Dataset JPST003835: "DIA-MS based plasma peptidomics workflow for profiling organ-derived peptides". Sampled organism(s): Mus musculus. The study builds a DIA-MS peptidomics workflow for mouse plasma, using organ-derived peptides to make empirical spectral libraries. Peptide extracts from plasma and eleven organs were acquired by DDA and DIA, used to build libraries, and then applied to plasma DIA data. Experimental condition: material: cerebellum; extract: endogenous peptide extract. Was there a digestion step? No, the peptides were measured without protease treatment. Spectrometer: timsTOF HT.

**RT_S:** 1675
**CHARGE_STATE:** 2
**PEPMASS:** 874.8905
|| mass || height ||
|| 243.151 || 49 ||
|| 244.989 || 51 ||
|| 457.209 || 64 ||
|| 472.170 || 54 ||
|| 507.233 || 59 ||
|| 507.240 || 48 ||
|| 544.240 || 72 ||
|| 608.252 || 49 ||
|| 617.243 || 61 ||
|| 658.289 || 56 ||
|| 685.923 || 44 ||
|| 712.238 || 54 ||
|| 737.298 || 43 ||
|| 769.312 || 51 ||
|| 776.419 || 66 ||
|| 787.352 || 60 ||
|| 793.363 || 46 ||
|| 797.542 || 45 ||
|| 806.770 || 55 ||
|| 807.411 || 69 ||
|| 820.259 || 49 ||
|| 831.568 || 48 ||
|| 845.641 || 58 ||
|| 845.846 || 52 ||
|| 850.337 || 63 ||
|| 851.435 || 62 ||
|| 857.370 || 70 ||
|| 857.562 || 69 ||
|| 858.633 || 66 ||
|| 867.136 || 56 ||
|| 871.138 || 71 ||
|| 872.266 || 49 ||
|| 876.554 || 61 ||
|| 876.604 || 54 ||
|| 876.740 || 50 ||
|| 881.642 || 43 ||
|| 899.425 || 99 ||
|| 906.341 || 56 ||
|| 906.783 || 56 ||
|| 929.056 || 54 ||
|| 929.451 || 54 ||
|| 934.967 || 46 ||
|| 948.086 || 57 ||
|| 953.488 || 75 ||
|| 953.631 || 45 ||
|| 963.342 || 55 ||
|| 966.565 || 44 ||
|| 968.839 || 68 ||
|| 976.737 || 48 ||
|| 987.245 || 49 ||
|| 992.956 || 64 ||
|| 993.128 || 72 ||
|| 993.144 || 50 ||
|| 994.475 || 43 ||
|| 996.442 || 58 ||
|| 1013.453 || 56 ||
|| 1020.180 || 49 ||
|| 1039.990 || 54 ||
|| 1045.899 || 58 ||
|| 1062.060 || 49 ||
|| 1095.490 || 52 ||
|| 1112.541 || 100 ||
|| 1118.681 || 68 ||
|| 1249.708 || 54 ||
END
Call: SPPFDNQLNVEDADST
Match confidence: very likely
Mods: none
Formula: C73H109N19O31
Calculated monoisotopic mass: 1747.7537 Da
Mass error: +7.3 ppm
Share of listed intensity explained: 17%
Cleavages seen: 5 of 15
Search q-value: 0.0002
Protein: Secretogranin-3 (Scg3, P47867)
Location: 99-114
Organism: Mus musculus
Precursor neutral mass: 1747.766 Da
Order not shown by the fragments: S1-D5, Q7-L8, E11-T16
Fragment assignments: b5 = 544.24, b6 = 658.29, b7-NH3 = 769.31, y8 = 850.34, b8 = 899.43, b9-NH3 = 996.44, b9 = 1013.45, b10-NH3 = 1095.49, b10 = 1112.54